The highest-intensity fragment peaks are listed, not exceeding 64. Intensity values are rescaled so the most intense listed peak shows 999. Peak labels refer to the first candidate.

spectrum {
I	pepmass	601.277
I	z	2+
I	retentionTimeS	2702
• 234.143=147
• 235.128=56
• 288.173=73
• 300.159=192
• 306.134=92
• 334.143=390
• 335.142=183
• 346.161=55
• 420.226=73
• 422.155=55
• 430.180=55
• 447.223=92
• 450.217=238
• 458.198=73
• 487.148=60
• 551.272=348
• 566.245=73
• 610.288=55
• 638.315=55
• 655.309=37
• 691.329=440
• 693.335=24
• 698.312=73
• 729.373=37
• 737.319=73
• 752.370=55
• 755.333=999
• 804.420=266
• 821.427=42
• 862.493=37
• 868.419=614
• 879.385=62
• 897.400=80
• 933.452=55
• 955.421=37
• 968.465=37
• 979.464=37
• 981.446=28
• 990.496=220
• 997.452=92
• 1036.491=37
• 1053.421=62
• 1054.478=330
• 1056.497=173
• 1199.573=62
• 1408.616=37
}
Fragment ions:
y2 234.143
internal-GEL 300.159
b3 334.143
y3-NH3 346.161
b4 447.223
y4 450.217
y5 551.272
y7-CH4SO 691.329
y6 698.312
y7-H2O 737.319
y7 755.333
y8-CH4SO 804.420
y8 868.419
y9-H2O 979.464
y9 997.452
y10 1054.478
ID: FGELGM[Oxidation]TSESK [almost certain]
PTMs: oxidation on M6
Chemical formula: C50H80N12O20S
Theoretical neutral mass: 1200.5333 Da
Matched intensity: 68%
Cleavages seen: 8 of 10
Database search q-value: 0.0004
Residues whose order the peaks leave open: S8-E9, S10-K11

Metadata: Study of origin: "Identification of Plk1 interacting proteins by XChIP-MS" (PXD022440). The sample material stems from Xenopus laevis. Sample details: material: chromatin immunoprecipitate from sperm nuclei replicated in egg extract; extract: formaldehyde cross-linked chromatin immunoprecipitation, in-gel tryptic digest. Enzymatic digestion was performed using trypsin. The spectra were recorded on TripleTOF 4600.